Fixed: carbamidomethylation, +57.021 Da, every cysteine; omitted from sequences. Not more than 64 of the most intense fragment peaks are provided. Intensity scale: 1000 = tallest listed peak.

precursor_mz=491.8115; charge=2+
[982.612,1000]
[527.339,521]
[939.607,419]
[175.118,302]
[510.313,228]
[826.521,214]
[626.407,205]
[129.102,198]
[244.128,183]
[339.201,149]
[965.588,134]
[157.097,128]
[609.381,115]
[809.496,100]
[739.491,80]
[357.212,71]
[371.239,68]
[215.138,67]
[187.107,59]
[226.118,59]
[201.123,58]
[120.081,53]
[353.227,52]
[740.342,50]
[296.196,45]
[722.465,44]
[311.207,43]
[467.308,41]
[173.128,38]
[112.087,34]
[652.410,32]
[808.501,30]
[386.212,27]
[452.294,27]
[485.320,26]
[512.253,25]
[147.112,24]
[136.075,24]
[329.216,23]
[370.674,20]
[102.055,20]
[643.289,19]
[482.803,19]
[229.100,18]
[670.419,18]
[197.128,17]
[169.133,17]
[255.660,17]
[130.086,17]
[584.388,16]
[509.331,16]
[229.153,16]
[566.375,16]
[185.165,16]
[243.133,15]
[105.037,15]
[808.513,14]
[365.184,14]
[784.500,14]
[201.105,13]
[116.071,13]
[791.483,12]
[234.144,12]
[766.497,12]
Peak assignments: 175.118 is y1 | 584.388 is y5 | 826.521 is y7 | 527.339 is b4 | 808.501 is b7 | 809.496 is y7-NH3 | 510.313 is b4-NH3 | 255.660 is b4-NH3++ | 791.483 is b7-NH3 | 371.239 is a3 | 482.803 is prec-H2O++ | 982.612 is prec | 102.055 is imm. E | 112.087 is imm. R-NH3
Candidates:
  REIKAPIR (tentative)
  PQLILSRR (doubtful)
Observed mass: 981.608 Da

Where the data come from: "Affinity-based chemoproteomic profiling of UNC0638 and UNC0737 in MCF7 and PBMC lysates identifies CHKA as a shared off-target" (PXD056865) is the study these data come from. Derived from Homo sapiens. Sample conditions: strain: peripheral blood mononuclear cells; material: whole cell lysate; extract: affinity pull-down on immobilised UNC0965 (biotinylated UNC0638). Proteins were subjected to digestion with trypsin. The instrument used was Q Exactive. Note that fragments of known charge are reported as if singly charged.